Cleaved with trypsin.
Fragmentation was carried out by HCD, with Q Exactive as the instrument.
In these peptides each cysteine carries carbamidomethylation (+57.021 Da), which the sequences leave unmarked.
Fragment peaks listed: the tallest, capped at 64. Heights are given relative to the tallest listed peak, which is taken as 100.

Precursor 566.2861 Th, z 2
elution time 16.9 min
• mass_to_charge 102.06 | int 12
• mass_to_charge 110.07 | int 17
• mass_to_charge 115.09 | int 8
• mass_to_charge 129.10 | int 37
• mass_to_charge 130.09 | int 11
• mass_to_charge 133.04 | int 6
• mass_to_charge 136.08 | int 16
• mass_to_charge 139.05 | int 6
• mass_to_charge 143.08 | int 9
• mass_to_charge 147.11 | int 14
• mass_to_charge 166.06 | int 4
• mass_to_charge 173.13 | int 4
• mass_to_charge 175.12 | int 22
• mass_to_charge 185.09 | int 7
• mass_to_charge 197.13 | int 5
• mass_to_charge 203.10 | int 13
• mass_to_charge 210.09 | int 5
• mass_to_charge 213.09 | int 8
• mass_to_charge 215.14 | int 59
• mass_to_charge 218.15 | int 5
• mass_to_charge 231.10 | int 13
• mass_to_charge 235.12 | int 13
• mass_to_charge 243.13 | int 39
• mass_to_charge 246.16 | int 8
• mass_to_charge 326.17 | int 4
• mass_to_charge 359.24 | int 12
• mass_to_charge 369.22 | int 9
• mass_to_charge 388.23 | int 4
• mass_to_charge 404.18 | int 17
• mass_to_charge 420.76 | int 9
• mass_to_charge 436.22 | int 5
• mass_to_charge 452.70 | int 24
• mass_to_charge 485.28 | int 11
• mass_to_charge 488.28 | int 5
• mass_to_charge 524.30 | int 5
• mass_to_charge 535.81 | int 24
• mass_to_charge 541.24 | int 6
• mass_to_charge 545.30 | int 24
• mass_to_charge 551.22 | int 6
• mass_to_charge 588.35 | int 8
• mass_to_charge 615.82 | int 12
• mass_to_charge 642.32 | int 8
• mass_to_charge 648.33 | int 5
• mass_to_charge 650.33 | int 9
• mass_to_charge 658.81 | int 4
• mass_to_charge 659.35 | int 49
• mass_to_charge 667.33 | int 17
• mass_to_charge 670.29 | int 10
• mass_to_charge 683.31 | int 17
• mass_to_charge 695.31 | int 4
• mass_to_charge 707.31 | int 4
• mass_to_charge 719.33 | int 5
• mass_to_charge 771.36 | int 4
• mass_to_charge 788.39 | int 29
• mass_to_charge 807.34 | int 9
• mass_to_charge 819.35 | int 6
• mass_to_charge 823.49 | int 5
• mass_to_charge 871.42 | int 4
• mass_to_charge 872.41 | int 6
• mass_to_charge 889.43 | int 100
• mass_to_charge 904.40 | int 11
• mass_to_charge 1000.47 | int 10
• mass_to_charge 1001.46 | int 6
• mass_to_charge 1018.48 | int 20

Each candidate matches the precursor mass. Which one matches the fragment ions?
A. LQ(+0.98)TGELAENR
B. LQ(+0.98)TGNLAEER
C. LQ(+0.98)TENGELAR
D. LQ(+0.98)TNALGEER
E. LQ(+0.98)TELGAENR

C, LQ(+0.98)TENGELAR.

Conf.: 99%
Assigned peaks:
m/z 102.06: immonium E
m/z 175.12: y1
m/z 203.10: Q(+0.98)T-CO internal
m/z 213.09: Q(+0.98)T-H2O internal
m/z 215.14: a2
m/z 231.10: Q(+0.98)T internal
m/z 243.13: b2
m/z 246.16: y2
m/z 326.17: b3-H2O
m/z 359.24: y3
m/z 436.22: y8-H2O^2
m/z 488.28: y4
m/z 545.30: y5
m/z 642.32: y6-NH3
m/z 659.35: y6
m/z 771.36: y7-NH3
m/z 788.39: y7
m/z 871.42: y8-H2O
m/z 872.41: y8-NH3
m/z 889.43: y8
m/z 1000.47: y9-H2O
m/z 1001.46: y9-NH3
m/z 1018.48: y9